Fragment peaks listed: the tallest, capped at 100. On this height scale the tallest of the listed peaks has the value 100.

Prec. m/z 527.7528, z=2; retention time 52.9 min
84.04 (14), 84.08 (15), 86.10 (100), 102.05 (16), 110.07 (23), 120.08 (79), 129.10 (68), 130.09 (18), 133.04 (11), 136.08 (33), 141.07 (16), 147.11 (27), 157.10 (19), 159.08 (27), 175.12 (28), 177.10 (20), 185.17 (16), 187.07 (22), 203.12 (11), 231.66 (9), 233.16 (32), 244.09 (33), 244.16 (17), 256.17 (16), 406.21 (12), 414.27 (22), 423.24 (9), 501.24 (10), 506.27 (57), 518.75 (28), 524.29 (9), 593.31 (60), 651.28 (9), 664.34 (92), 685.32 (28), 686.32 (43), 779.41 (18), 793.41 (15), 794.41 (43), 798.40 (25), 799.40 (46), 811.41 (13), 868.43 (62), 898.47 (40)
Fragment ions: 175.12 [y1 +R], 506.27 [y4 +PFS], 593.31 [y5 +S], 664.34 [y6 +A], 811.41 [y7 +F], 868.43 [y8 +G], 187.07 [b2 +GE], 244.09 [b3 +G], 793.41 [y7-18], 159.08 [a2], 84.04 [imm. E-18], 102.05 [imm. E], 120.08 [imm. F]
Ranked matches: {"GEGFASPFSR": "99%"}
Elemental formula: C47H67N13O15
Monoisotopic mass: 1053.4880 Da
Precursor mass error: +2.9 ppm
Explained intensity: 40%
Bond coverage: 6 of 9
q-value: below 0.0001
Order not fixed by the main ion series: G1-E2, P7-S9

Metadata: In terms of species, the sample is from Toxoplasma gondii ME49. The sample: strain: ME49; extract: in-gel tryptic digest. The digestion used trypsin. Note that the instrument was Orbitrap Eclipse.